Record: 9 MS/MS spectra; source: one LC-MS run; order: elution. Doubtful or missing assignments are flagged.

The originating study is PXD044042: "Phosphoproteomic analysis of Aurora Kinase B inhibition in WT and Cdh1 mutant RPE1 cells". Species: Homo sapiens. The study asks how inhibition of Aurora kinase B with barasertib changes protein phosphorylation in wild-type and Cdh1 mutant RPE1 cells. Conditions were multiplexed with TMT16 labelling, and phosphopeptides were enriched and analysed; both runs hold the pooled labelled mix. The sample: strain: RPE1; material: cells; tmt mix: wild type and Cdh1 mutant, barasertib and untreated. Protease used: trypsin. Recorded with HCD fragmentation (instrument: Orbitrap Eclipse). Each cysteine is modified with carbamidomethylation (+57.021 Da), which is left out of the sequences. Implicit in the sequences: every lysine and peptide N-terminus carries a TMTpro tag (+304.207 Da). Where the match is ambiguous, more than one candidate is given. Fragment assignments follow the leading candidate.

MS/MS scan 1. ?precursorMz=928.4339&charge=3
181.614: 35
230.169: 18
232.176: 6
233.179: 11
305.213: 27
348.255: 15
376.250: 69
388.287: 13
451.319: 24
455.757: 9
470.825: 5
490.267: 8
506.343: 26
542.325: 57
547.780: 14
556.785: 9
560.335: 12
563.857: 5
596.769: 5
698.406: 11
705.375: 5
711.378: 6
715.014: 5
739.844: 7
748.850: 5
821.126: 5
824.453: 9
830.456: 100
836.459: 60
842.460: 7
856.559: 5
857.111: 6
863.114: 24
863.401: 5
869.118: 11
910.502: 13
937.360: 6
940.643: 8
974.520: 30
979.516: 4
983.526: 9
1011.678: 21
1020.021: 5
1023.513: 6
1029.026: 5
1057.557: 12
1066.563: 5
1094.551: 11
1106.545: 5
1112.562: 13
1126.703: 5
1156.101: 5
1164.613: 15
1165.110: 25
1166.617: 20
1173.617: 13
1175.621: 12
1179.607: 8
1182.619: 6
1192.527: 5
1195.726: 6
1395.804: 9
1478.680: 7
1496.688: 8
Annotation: cleaved tag = 305.213 | a1 = 348.255 | b1 = 376.250 | y1 = 451.319 | b6-98^2 = 455.757 | y3^2 = 470.825 | y4^2 = 506.343 | b3-98 = 542.325 | y5^2 = 563.857 | b8-98^2 = 596.769 | y8-98^2 = 698.406 | b6-98 = 910.502 | y3 = 940.643 | y4 = 1011.678 | y13-98^2 = 1023.513 | y5 = 1126.703 | b8-98 = 1192.527 | y6-98 = 1195.726 | y8-98 = 1395.804
Rank 1: APS(ph)PRDS(ph)DAES(ph)DAGKK
Posterior probability: 85%
Alternatives: nothing close

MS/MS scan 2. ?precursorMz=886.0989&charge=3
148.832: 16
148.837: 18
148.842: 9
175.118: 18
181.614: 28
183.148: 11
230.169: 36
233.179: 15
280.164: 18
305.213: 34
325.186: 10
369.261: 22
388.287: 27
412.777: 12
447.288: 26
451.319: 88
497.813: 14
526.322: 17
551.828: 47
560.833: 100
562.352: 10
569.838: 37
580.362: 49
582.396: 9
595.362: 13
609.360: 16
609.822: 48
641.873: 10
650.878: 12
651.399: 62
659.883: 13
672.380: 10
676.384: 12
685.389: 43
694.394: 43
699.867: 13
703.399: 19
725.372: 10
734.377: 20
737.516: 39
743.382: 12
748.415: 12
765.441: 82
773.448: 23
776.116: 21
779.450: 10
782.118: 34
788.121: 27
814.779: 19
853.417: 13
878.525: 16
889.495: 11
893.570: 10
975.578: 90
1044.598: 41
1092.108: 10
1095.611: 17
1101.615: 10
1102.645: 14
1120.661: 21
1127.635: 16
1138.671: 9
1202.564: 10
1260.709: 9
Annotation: cleaved tag = 305.213 | PLN internal = 325.186 | b1^2 = 369.261 | b2^2 = 412.777 | b3-98^2 = 447.288 | y1 = 451.319 | b4-98^2 = 497.813 | b5-98^2 = 526.322 | y2-18 = 562.352 | y2 = 580.362 | b6-98^2 = 609.822 | y3 = 651.399 | b1 = 737.516 | y4-17 = 748.415 | y4 = 765.441 | y5 = 878.525 | b3-98 = 893.570 | y6 = 975.578 | y7-98 = 1044.598
Rank 1: KSS(ph)TGS(ph)PTS(ph)PLNAEK
Posterior probability: 55%
Alternatives: KSS(ph)TGSPT(ph)S(ph)PLNAEK (confidence 35%)
The doubt is over which residue is modified.

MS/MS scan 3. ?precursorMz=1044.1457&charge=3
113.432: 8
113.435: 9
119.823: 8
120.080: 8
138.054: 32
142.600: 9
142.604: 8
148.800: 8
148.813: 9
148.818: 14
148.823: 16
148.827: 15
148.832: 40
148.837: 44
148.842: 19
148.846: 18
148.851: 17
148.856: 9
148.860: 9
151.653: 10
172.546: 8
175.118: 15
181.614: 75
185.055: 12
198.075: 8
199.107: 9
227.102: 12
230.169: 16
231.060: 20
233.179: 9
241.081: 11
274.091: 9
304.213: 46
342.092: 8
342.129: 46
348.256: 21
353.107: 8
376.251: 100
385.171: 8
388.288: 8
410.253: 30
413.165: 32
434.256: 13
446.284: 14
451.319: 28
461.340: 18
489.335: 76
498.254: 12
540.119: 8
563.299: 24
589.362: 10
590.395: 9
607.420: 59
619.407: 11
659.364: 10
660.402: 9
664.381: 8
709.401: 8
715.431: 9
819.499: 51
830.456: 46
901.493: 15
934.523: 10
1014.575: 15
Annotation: y1 = 175.118 | PE-28 internal = 199.107 | PE internal = 227.102 | DD internal = 231.060 | y2^2 = 304.213 | PED internal = 342.129 | a1 = 348.256 | b1 = 376.251 | y4^2 = 410.253 | PEDA internal = 413.165 | a2 = 461.340 | b2 = 489.335 | y2-17 = 590.395 | y2 = 607.420 | b4 = 715.431 | y4 = 819.499 | b5 = 830.456 | b6 = 901.493 | y5 = 934.523 | b7 = 1014.575
Rank 1: AIPEDAIPEES(ph)GDEDEDDPDKR
Posterior probability: 90%
Alternatives: nothing close

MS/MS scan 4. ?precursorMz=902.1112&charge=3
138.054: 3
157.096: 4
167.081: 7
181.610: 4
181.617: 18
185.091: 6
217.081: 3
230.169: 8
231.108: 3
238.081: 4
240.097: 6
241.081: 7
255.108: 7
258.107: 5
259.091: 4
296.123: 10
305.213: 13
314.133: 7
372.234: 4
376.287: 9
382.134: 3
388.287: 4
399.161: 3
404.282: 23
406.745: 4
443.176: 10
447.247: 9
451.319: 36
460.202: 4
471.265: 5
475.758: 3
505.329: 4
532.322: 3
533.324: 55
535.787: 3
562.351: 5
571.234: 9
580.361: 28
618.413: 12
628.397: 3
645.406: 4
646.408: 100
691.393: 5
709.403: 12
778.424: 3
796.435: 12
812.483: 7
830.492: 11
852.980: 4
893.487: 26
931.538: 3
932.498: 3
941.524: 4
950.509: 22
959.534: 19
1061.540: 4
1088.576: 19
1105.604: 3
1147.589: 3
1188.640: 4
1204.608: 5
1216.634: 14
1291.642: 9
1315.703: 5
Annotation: PS-28 internal = 157.096 | PS-18 internal = 167.081 | PS internal = 185.091 | SE internal = 217.081 | EQ-18 internal = 240.097 | EE-18 internal = 241.081 | EQ internal = 258.107 | EE internal = 259.091 | PSE-18 internal = 296.123 | cleaved tag = 305.213 | PSE internal = 314.133 | a1 = 376.287 | b1 = 404.282 | PSEE internal = 443.176 | y5^2 = 447.247 | y1 = 451.319 | y6^2 = 475.758 | a2 = 505.329 | b2 = 533.324 | y2-18 = 562.351 | PSEEQ internal = 571.234 | y2 = 580.361 | a3 = 618.413 | b3-18 = 628.397 | b3 = 646.408 | y3-18 = 691.393 | y3 = 709.403 | y4-18 = 778.424 | y4 = 796.435 | b5-18 = 812.483 | b5 = 830.492 | y5 = 893.487 | a6 = 931.538 | y6-18 = 932.498 | b6-18 = 941.524 | y6 = 950.509 | b6 = 959.534 | y7-17 = 1061.540 | b7 = 1088.576 | y8-98 = 1147.589 | a8 = 1188.640 | y9-98 = 1204.608 | b8 = 1216.634 | y10-98 = 1291.642 | b9 = 1315.703
Rank 1: VELPSEEQVSGS(ph)QGPSEEK
Posterior probability: 85%
Alternatives: VELPSEEQVS(ph)GSQGPSEEK (confidence 15%)
The doubt is over which residue is modified.

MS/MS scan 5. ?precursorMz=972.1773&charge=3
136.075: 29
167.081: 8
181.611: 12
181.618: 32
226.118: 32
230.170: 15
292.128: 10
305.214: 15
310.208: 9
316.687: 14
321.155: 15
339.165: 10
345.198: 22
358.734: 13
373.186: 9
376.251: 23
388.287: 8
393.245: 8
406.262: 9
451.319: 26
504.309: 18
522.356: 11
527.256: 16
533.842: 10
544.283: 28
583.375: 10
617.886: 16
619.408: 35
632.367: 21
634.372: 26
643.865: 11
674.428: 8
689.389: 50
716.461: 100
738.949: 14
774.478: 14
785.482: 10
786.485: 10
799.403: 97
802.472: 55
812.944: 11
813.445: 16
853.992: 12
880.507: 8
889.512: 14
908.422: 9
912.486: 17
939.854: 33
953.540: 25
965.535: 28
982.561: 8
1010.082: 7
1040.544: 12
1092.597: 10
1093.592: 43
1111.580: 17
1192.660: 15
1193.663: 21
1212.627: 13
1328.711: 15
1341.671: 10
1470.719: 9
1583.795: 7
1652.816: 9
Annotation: immonium Y = 136.075 | PQ internal = 226.118 | YQ internal = 292.128 | cleaved tag = 305.214 | y3^2 = 310.208 | PGPS internal = 339.165 | y4^2 = 358.734 | PQF internal = 373.186 | b1 = 376.251 | y5-98^2 = 393.245 | y1 = 451.319 | b2 = 504.309 | y2 = 522.356 | y3 = 619.408 | b3 = 632.367 | b4 = 689.389 | y4 = 716.461 | a5 = 774.478 | y5-98 = 785.482 | y5-98 iso1 = 786.485 | b5 = 802.472 | b6 = 965.535 | y18-98^2 = 1092.597 | b7 = 1093.592 | b8 = 1192.660 | b8 iso1 = 1193.663 | y10 = 1470.719
Rank 1: AQQGLYQVPGPSPQFQS(ph)PPAK as its M+1 isotope
Posterior probability: 98%
Alternatives: nothing close

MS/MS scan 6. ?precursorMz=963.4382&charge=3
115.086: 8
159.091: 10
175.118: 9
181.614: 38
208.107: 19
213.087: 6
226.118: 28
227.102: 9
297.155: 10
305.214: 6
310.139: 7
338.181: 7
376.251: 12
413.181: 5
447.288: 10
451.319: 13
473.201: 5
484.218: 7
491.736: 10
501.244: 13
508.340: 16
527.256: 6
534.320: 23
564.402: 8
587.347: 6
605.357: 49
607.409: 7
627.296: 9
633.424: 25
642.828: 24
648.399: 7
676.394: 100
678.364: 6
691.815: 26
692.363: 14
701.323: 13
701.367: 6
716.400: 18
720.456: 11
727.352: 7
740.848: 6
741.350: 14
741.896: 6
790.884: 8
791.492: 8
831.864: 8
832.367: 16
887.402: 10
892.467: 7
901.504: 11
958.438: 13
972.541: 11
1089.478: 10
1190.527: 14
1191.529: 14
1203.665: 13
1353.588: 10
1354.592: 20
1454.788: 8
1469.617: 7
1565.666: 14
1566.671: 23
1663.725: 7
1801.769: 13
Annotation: immonium W = 159.091 | y1 = 175.118 | PD internal = 213.087 | PQ internal = 226.118 | APQ internal = 297.155 | cleaved tag = 305.214 | PPD internal = 310.139 | y2 = 338.181 | b1 = 376.251 | b2 = 447.288 | PPDY internal = 473.201 | y3-17 = 484.218 | y3 = 501.244 | b3 = 534.320 | b4-18 = 587.347 | b4 = 605.357 | a5 = 648.399 | b5 = 676.394 | y5 = 701.323 | y13^2 = 831.864 | y6 = 887.402 | b7 = 901.504 | y7 = 958.438 | b8 = 972.541 | y8 = 1089.478 | y9 = 1190.527 | y9 iso1 = 1191.529 | y10 = 1353.588 | y12 = 1565.666 | y12 iso1 = 1566.671
Rank 1: AASAAPQASS(ph)PPDYTMAWAEYYR
Posterior probability: 80%
Alternatives: AASAAPQAS(ph)SPPDYTMAWAEYYR (confidence 20%)
The doubt is over which residue is modified.

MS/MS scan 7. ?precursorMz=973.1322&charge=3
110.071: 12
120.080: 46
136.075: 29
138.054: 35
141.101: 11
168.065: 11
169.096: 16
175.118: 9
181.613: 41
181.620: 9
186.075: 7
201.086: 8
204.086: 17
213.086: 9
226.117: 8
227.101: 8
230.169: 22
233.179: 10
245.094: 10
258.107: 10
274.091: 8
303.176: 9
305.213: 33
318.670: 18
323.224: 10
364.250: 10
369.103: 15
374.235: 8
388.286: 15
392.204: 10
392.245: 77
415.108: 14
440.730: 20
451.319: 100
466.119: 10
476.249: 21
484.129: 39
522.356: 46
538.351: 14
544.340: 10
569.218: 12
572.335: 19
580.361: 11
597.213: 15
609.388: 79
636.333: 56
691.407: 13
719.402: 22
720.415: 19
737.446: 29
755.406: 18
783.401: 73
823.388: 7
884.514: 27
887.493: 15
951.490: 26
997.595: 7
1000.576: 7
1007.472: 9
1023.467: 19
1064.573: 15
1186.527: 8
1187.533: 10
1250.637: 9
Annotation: immonium F = 120.080 | PA-28 internal = 141.101 | PA internal = 169.096 | EA internal = 201.086 | PM(ox) internal = 245.094 | GEA internal = 258.107 | cleaved tag = 305.213 | a1 = 364.250 | b1 = 392.245 | y1 = 451.319 | LFQS internal = 476.249 | y2 = 522.356 | b3-64 = 572.335 | y3 = 609.388 | b3 = 636.333 | b4-64 = 719.402 | y4-17 = 720.415 | y4 = 737.446 | a4 = 755.406 | b4 = 783.401 | y5 = 884.514 | b6-64 = 887.493 | b6 = 951.490 | y6 = 997.595 | b7-64 = 1000.576 | b7 = 1064.573 | b9 = 1250.637
Rank 1: SPM(ox)FPALGEAS(ph)SDDDLFQSAK
Posterior probability: 55%
Alternatives: SPM(ox)FPALGEASS(ph)DDDLFQSAK (confidence 40%)
The doubt is over which residue is modified.

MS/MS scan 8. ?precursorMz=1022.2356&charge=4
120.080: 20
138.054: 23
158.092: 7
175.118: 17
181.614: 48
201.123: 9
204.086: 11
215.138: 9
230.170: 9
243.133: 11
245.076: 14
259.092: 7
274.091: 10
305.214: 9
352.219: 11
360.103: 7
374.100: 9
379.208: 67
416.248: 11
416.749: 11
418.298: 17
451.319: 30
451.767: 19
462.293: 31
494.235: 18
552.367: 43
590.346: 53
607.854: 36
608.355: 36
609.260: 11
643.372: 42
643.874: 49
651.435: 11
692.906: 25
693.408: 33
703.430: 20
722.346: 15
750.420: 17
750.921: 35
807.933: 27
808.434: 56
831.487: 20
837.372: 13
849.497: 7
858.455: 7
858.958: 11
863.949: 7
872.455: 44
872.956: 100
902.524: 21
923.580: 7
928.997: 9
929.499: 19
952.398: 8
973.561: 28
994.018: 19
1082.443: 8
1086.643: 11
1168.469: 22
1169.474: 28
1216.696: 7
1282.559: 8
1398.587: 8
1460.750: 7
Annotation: immonium F = 120.080 | y1-17 = 158.092 | y1 = 175.118 | cleaved tag = 305.214 | DDE internal = 360.103 | y3 = 379.208 | b3^2 = 462.293 | y4 = 494.235 | b5^2 = 607.854 | b5^2 iso1 = 608.355 | y5 = 609.260 | b6^2 = 643.372 | b6^2 iso1 = 643.874 | b7^2 = 692.906 | b7^2 iso1 = 693.408 | y6 = 722.346 | b8^2 = 750.420 | b8^2 iso1 = 750.921 | b9^2 = 807.933 | b9^2 iso1 = 808.434 | y7 = 837.372 | b10-17^2 = 863.949 | b10^2 = 872.455 | b10^2 iso1 = 872.956 | b3 = 923.580 | b11^2 = 928.997 | b11^2 iso1 = 929.499 | y8 = 952.398 | b4 = 1086.643 | y10 = 1168.469 | y10 iso1 = 1169.474
Rank 1: KADYQAVDDEIEANLEEFDISEDDIDDGFR as its M+1 isotope
Posterior probability: 75%
Alternatives: KADYQAVDDEIEAN(deam)LEEFDISEDDIDDGFR (confidence 10%)

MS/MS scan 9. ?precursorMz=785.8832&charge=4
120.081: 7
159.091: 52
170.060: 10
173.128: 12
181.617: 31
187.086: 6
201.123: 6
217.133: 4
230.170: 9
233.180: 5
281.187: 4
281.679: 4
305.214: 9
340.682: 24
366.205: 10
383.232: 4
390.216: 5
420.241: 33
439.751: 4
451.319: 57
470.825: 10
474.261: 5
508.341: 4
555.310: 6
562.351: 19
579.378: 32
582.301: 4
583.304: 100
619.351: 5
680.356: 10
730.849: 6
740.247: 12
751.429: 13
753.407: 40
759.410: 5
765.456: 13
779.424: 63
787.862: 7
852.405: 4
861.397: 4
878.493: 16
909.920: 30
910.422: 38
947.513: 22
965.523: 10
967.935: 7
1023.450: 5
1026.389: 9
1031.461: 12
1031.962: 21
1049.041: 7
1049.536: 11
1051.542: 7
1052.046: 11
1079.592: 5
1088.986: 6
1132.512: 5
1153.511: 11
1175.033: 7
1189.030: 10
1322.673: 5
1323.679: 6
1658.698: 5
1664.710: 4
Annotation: immonium F = 120.081 | immonium W = 159.091 | SI-28 internal = 173.128 | SI internal = 201.123 | y2-17^2 = 281.679 | cleaved tag = 305.214 | y3^2 = 383.232 | b1 = 420.241 | y1 = 451.319 | a2 = 555.310 | y2-17 = 562.351 | y2 = 579.378 | b2 = 583.304 | b3 = 680.356 | PFDQD(na)D internal = 740.247 | a4 = 751.429 | y3 = 765.456 | b4 = 779.424 | y10^2 = 787.862 | y11^2 = 861.397 | b5 = 878.493 | y12^2 = 909.920 | y12^2 iso1 = 910.422 | b6-18 = 947.513 | b6 = 965.523 | y14-17^2 = 1023.450 | y14^2 = 1031.962 | y6 = 1079.592 | b9 = 1322.673 | b9 iso1 = 1323.679
Rank 1: DYPVVSIEDPFDQDDWGAWQK with a sodium ion in place of a proton (+21.982 Da); the site is not settled
Posterior probability: 90%
Alternatives: nothing close